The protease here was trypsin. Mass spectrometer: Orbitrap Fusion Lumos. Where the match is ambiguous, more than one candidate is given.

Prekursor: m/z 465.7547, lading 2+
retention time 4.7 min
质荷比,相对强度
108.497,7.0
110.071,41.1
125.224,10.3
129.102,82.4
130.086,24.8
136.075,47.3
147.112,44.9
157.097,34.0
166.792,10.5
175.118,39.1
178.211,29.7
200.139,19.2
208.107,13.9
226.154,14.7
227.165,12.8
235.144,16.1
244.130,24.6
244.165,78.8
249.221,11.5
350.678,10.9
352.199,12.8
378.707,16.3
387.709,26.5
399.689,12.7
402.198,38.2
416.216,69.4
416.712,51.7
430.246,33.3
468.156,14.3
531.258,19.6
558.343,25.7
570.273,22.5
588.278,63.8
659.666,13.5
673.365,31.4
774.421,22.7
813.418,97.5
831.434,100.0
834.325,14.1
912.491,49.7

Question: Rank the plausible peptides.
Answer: VGTDKWPK
Match probability: 99%

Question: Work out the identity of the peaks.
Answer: 129.10: a2 | 130.09: y1-NH3 | 147.11: y1 | 157.10: b2 | 226.15: y2-H2O | 244.13: internal-DK | 244.17: y2 | 378.71: y6-H2O^2+ | 387.71: y6^2+ | 402.20: internal-GTDK | 416.22: y7^2+ | 430.25: y3 | 531.26: internal-TDKW | 558.34: y4 | 673.37: y5 | 774.42: y6 | 813.42: y7-H2O | 831.43: y7

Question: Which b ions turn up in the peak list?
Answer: b2.

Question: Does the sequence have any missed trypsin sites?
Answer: 1; cleavage was missed after K5.

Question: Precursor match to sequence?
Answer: Using the theoretical m/z of 465.7558, one obtains an error of -2.4 ppm.

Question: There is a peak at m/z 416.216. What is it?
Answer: At m/z 416.216 the ion is y7^2+, which denotes the last 7 residues (GTDKWPK), charge 2+.